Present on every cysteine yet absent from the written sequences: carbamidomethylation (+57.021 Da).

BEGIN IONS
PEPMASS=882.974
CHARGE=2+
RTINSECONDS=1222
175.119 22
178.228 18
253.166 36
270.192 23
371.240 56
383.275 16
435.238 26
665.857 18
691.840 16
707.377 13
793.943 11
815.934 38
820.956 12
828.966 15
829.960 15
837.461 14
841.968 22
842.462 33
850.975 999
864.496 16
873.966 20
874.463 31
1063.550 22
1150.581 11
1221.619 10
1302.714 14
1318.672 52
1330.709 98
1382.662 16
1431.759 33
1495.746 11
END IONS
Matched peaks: 175.119 (y1), 435.238 (y3), 1382.662 (y12), 691.840 (y12^2+), 1495.746 (y13), 270.192 (b2), 383.275 (b3), 864.496 (b8), 1330.709 (b12), 665.857 (b12^2+), 371.240 (y3-CH4SO), 837.461 (y7-CH4SO), 1063.550 (y9-CH4SO), 1150.581 (y10-CH4SO), 1221.619 (y11-CH4SO), 1318.672 (y12-CH4SO), 1431.759 (y13-CH4SO), 253.166 (b2-NH3), 1302.714 (a12), 850.975 (precursor-CH4SO^2+), 873.966 (precursor-H2O^2+), 874.463 (precursor-NH3^2+)
Assignment: LRLPASPETHLDM(+15.99)LR
Probability correct: 90%
Monoisotopic mass: 1763.9352 Da; Matched intensity: 90%; Bond coverage: 5 of 14; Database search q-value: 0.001; Protein: Receptor tyrosine-protein kinase erbB-2 (ERBB2, P04626); Neutral mass: 1763.933 Da; Order not fixed by the main ion series: L1-R2, P4-E8, T9-D12, M13-L14

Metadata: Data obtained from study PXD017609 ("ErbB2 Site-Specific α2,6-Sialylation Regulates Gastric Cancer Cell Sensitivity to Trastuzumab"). organism=Homo sapiens. Sample details: material: ErbB2 immunoprecipitate, gel band. The digest was prepared with trypsin. The instrument was Orbitrap Fusion, and the fragmentation method was HCD.